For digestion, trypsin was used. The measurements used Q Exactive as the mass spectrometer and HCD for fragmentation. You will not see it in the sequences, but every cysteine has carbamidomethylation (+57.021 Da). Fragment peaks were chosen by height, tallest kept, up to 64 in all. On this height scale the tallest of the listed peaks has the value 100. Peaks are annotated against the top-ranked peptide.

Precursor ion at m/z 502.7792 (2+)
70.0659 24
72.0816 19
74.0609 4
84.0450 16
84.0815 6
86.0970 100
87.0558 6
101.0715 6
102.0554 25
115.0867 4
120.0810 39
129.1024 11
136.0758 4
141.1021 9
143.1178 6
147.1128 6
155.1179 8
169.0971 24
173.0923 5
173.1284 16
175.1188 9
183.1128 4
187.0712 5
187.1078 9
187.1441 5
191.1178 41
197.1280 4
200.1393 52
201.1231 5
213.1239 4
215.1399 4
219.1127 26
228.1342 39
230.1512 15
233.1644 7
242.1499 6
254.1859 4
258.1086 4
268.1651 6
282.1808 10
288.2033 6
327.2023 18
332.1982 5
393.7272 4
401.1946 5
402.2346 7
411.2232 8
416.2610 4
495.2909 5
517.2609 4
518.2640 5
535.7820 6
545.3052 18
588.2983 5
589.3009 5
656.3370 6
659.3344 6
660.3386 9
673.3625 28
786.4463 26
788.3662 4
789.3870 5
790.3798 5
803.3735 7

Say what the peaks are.
86.0970: Imm-L/I
191.1178: a(2)
120.0810: Imm-F
673.3625: y(5)
219.1127: b(2)
786.4463: y(6)
102.0554: Imm-E
545.3052: y(4)
84.0450: Imm-E-H2O
175.1188: y(1)
288.2033: y(2)
656.3370: y(5)-NH3
101.0715: Imm-Q
332.1982: b(3)
518.2640: internal-FLQE
589.3009: b(5)
416.2610: y(3)
393.7272: y(6)^2+

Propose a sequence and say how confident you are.
AFLQEQLR (99%)

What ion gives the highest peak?
The ion Imm-L/I accounts for m/z 86.0970: the immonium ion of leucine or isoleucine.